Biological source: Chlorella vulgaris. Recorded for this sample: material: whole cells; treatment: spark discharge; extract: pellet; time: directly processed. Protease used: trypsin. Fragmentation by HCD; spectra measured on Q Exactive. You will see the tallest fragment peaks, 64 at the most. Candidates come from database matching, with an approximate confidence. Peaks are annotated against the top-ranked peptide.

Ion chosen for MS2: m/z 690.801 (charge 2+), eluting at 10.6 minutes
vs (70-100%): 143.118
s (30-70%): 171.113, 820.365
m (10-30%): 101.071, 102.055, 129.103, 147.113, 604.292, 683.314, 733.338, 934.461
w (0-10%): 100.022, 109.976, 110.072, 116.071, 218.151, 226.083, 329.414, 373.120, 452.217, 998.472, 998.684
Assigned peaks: 147.11 = y1, 218.15 = y2, 604.29 = y5, 733.34 = y6, 820.37 = y7, 171.11 = b2, 129.10 = y1-H2O, 143.12 = a2, 101.07 = immonium Q, 102.06 = immonium E
Candidate: AVENM[+15.9949]SEEEQAK 0.99
Theoretical neutral mass: 1379.5875 Da; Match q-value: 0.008; Protein match: PB1 domain-containing protein (D9Q98_002253, A0A9D4Z032); Organism: Chlorella vulgaris; Neutral mass: 1379.587 Da